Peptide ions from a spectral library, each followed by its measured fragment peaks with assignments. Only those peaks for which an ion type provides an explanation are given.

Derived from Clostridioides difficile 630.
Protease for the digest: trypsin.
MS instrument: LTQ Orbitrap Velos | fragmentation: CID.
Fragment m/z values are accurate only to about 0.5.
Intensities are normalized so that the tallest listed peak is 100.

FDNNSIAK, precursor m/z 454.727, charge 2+
147.08	7	y1
235.09	15	a2
263.08	28	b2
331.29	4	y3
418.31	10	y4
419.32	3	y4 isotope
445.86	98	parent-H2O++
532.38	12	y5
533.29	2	y5 isotope
560.34	2	b5-H2O
629.36	4	y6-NH3
646.40	100	y6
647.38	15	y6 isotope
673.35	4	b6-H2O
674.31	8	b6-NH3
691.33	4	b6
743.44	3	y7-H2O
745.34	8	b7-NH3
761.41	39	y7
762.39	11	b7
Match confidence: near certain

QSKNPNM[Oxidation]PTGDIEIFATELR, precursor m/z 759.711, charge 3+
518.31	34	y4
589.40	43	y5
652.38	22	b6-NH3
714.70	42	b13++
731.58	83	y13++
736.48	100	y6
799.37	37	b7-NH3
849.54	46	y7
850.56	26	y7 isotope
880.64	20	b16++
978.65	59	y8
979.63	26	y8 isotope
995.70	27	b18++
1031.69	25	y18++
1091.67	29	y9
Match confidence: near certain

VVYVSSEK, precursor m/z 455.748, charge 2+
171.14	14	a2
199.14	18	b2
356.80	3	y6++
362.24	5	b3
446.99	9	parent-H2O++
450.22	2	y4
549.40	8	y5
550.40	1	y5 isotope
712.45	100	y6
713.42	17	y6 isotope
811.50	2	y7
Match confidence: near certain